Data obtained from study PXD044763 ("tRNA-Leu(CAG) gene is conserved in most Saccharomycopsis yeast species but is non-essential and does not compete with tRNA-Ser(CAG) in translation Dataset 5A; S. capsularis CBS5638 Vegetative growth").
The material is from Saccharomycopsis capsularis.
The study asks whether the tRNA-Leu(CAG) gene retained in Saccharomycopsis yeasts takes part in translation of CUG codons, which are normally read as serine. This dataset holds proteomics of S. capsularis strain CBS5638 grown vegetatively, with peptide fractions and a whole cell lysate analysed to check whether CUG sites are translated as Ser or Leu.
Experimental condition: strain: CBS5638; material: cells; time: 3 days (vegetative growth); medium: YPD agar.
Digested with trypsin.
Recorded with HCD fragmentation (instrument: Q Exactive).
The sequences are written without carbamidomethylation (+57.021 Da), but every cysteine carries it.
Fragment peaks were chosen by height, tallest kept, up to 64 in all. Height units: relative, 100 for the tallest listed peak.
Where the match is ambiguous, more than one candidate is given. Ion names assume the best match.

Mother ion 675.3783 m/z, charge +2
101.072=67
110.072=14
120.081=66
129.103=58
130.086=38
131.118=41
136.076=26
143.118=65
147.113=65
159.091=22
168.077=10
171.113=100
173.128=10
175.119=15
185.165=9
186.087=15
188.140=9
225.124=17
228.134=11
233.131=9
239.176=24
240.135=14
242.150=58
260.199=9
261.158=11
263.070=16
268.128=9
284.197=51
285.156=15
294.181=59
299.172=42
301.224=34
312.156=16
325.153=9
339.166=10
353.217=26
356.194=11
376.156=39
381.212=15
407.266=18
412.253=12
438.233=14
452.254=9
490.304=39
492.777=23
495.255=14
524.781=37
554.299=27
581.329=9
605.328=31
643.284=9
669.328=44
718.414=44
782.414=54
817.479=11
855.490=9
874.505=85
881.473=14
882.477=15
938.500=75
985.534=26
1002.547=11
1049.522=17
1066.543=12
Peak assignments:
m/z 147.113: y_1
m/z 294.181: y_2
m/z 407.266: y_3
m/z 554.299: y_4
m/z 669.328: y_5
m/z 782.414: y_6
m/z 881.473: y_7
m/z 938.500: y_8
m/z 171.113: b_2
m/z 284.197: b_3
m/z 412.253: b_4
m/z 129.103: y_1-H2O
m/z 130.086: y_1-NH3
m/z 490.304: y_4-CH4SO
m/z 605.328: y_5-CH4SO
m/z 718.414: y_6-CH4SO
m/z 817.479: y_7-CH4SO
m/z 874.505: y_8-CH4SO
m/z 1049.522: y_9-NH3
m/z 524.781: y_9-H2O(2+)
m/z 452.254: b_5-NH3
m/z 143.118: a_2
m/z 186.087: int(QG)
m/z 242.150: int(LQ)
m/z 261.158: int(LF)
m/z 263.070: int(DM[+15.9949])
m/z 285.156: int(QGV)
m/z 299.172: int(GLQ)
m/z 356.194: int(GLQG)
m/z 376.156: int(IDM[+15.9949])
m/z 101.072: imm Q
m/z 120.081: imm F
m/z 882.477: y_7 isotope
Peptide call: LGLQGVIDM[+15.9949]LFK - 0.99
Mods: oxidation on M9; Chemical formula: C62H104N14O17S; Calculated monoisotopic mass: 1348.7425 Da; Precursor mass error: -0.3 ppm; Explained intensity: 73%; Backbone bonds with an ion: 10 of 11; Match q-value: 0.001; Residues the ladder does not order: L1-G2